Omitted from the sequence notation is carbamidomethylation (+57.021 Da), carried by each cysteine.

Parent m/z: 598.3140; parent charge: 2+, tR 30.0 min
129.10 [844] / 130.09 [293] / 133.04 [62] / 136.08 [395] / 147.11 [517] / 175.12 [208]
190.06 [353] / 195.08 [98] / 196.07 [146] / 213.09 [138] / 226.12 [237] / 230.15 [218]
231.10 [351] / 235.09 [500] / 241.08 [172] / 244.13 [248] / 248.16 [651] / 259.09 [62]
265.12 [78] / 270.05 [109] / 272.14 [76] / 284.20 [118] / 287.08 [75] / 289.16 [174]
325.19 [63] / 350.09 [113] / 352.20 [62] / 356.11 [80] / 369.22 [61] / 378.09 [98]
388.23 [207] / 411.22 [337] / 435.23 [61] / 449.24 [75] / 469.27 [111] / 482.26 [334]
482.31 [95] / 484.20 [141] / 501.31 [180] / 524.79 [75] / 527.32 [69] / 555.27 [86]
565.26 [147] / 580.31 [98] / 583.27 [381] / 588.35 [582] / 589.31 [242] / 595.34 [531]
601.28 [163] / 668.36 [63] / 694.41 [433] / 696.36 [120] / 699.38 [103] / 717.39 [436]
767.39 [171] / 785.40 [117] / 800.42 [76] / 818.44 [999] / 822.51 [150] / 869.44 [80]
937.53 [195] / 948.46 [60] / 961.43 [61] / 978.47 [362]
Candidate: EEDKVLAYTK
Conf.: 0.99
Chemical formula: C53H86N12O19
Calculated monoisotopic mass: 1194.6132 Da
Protein: VPS10 domain-containing receptor SorCS2 (SORCS2, Q96PQ0)
Location: 259-268
Taxon: Homo sapiens
Assignments:
y1-H2O	129.10
y1-NH3	130.09
immonium Y	136.08
y1	147.11
y2-H2O	230.15
a2	231.10
b2-H2O	241.08
internal DK	244.13
y2	248.16
b2	259.09
internal YT	265.12
internal VLA	284.20
b3-H2O	356.11
y3	411.22
internal LAYT	449.24
y8^2	469.27
y4	482.26
b4-H2O	484.20
y9-H2O^2	524.79
b5-H2O	583.27
prec-H2O^2	589.31
y5	595.34
b5	601.28
y6	694.41
b6-H2O	696.36
b7-H2O	767.39
b7	785.40
y7	822.51
y8	937.53
b8	948.46

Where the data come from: Material from Homo sapiens was analysed. Sample details: clinical group: histologically normal; time: adult; material: retina; extract: basic reversed-phase peptide fractionation; method: basic reversed-phase fractionation, LTQ Orbitrap Elite; fraction: 18. The protease here was trypsin. Precursor fragmentation: HCD.